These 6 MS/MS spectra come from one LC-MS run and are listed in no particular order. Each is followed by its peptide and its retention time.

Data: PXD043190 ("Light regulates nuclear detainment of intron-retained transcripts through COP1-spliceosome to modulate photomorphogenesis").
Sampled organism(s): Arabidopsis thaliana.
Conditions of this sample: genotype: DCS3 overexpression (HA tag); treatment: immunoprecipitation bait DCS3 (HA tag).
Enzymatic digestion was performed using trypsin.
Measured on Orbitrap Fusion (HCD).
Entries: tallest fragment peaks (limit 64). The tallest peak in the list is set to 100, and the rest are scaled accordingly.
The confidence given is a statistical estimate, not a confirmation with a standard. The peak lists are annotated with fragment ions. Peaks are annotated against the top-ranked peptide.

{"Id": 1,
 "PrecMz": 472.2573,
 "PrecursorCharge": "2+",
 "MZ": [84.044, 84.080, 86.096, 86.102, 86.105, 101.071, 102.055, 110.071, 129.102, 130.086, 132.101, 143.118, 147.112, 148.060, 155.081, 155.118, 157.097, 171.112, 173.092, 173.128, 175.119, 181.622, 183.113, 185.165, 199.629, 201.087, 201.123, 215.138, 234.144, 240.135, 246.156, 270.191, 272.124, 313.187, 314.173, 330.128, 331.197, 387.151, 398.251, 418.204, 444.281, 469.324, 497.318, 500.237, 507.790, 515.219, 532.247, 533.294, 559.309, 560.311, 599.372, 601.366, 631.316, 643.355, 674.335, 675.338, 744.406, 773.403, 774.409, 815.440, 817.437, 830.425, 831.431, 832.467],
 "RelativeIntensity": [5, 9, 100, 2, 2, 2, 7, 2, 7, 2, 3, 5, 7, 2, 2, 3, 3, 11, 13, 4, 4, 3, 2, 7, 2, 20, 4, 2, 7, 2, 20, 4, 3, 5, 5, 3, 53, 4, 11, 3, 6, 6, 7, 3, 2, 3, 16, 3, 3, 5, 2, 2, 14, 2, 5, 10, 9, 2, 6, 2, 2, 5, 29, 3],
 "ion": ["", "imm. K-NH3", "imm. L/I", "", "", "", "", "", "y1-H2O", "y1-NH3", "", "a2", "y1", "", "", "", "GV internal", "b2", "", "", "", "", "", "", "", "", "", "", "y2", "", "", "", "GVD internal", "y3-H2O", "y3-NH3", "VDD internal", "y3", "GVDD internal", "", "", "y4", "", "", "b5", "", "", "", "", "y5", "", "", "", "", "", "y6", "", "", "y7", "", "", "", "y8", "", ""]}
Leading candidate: IGVDDIPSK
Confidence: 99%
Runners-up: nothing close
RT (min): 46.5

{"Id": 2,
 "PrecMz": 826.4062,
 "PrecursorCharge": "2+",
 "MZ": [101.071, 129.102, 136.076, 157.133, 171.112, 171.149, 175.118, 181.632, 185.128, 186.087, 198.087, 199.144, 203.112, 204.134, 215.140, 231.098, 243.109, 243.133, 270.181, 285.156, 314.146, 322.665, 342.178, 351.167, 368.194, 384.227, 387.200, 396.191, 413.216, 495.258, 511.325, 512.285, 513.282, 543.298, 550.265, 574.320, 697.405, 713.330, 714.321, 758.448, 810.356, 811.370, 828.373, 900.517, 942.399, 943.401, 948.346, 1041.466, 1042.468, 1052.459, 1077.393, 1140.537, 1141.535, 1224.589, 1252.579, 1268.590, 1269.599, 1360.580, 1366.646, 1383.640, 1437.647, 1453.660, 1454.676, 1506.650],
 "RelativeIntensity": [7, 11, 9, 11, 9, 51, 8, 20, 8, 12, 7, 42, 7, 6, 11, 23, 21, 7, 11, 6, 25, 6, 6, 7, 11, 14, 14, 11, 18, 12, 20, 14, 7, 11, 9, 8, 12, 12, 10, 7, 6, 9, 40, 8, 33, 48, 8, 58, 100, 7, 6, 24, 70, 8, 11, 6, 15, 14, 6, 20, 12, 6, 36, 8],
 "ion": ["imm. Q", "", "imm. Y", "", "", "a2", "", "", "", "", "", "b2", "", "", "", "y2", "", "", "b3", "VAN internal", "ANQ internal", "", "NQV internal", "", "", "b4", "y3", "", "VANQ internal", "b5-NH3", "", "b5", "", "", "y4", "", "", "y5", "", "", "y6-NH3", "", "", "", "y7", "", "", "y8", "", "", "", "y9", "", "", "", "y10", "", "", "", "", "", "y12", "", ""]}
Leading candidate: VVANQVVDNYYRPD
Confidence: 99%
Runners-up: nothing close
RT (min): 60.8

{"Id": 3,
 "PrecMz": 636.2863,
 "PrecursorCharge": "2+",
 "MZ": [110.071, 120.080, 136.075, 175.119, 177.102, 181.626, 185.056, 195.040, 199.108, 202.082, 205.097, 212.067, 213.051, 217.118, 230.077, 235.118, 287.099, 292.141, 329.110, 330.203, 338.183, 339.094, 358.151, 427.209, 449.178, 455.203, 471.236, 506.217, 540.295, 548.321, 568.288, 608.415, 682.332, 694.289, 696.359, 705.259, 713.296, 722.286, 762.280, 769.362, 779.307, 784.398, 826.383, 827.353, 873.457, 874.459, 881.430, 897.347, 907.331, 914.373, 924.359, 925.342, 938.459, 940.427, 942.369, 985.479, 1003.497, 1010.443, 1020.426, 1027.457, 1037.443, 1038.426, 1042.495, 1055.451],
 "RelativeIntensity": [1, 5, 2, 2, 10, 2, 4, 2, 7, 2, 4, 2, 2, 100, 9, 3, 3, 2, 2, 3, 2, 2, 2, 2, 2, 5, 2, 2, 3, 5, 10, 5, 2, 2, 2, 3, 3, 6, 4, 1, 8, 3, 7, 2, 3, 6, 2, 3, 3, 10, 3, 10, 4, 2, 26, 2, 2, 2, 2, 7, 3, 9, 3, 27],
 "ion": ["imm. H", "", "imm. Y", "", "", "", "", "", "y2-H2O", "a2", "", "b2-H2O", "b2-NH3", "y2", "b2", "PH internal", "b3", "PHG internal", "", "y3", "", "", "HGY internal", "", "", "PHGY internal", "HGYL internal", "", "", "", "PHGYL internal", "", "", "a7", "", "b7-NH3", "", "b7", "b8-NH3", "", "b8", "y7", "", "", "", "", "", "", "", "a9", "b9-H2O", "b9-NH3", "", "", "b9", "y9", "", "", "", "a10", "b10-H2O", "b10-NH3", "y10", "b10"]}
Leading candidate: DNGSNPHGYLPT
Confidence: 99%
Runners-up: nothing close
RT (min): 44.0

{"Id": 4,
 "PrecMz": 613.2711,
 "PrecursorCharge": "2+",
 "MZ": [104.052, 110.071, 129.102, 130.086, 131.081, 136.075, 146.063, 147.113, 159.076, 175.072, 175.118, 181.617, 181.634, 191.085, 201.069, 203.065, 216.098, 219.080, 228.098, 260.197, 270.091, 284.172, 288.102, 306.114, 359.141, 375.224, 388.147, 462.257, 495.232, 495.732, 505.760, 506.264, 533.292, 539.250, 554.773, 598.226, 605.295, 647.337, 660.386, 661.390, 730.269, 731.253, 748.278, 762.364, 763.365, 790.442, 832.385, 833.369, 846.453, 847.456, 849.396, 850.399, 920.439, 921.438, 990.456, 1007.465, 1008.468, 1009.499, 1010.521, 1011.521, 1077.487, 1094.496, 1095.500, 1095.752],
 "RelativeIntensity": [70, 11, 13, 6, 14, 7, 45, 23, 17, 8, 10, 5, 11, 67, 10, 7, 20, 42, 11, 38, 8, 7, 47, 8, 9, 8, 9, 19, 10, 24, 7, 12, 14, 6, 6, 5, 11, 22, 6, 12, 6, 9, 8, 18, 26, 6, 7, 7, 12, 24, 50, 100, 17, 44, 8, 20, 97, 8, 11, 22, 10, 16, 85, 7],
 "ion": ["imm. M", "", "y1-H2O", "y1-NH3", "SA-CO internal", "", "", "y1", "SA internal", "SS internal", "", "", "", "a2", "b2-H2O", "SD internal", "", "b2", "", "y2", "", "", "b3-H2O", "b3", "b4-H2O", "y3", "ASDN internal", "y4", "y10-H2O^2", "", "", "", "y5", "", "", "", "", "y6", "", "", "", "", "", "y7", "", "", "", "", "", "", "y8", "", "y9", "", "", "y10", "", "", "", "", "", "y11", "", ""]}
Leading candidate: MSSASDNASDLK
Confidence: 99%
Runners-up: nothing close
RT (min): 20.8

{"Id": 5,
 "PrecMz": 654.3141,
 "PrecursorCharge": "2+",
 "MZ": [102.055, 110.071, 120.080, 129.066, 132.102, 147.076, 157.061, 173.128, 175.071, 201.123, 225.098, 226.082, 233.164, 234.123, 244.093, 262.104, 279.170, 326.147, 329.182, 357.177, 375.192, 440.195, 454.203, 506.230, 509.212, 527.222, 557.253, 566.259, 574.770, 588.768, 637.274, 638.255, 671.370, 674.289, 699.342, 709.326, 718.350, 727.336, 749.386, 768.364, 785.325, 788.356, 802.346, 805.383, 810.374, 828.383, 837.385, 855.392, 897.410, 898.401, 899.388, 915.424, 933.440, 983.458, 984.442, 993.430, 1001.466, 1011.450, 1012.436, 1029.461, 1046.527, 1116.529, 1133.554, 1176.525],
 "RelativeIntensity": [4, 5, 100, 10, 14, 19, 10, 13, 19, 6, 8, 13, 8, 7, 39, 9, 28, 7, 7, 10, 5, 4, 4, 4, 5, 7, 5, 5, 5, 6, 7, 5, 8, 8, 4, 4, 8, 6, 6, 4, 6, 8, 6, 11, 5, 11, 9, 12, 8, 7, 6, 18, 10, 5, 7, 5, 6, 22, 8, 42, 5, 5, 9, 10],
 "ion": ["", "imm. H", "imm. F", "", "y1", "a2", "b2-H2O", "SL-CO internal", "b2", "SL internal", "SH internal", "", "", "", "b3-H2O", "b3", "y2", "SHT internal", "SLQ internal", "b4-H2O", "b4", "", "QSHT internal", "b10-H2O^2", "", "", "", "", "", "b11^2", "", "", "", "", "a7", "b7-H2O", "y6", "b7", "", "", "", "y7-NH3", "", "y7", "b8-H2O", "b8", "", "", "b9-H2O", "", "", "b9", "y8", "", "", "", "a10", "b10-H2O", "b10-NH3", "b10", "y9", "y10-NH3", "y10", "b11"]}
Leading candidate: SSSLQSHTSNFL
Confidence: 99%
Runners-up: nothing close
RT (min): 53.9

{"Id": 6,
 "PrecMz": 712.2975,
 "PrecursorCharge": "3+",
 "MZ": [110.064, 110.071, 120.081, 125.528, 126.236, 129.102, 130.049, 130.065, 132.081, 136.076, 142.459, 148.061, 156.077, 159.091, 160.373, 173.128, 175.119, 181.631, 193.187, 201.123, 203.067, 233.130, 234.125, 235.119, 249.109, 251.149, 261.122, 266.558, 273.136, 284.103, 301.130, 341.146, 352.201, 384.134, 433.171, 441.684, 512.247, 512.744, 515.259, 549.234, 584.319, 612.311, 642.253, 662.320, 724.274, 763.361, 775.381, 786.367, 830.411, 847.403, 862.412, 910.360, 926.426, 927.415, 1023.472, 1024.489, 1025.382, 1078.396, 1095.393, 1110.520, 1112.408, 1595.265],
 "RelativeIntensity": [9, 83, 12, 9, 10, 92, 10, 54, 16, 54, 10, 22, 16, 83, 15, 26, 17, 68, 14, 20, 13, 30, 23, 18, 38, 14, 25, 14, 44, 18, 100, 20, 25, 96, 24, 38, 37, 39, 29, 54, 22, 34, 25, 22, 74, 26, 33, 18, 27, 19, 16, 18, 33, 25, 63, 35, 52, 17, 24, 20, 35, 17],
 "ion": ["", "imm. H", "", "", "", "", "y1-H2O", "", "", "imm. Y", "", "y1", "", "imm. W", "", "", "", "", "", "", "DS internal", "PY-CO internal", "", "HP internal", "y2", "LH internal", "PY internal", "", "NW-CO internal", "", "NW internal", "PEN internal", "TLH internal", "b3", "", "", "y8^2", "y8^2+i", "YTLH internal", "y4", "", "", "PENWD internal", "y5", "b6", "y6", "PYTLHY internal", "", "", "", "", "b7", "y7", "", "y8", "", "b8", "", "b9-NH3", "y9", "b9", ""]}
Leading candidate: MDHPENWDSPYTLHYTE
Confidence: 99%
Runners-up: nothing close
RT (min): 74.7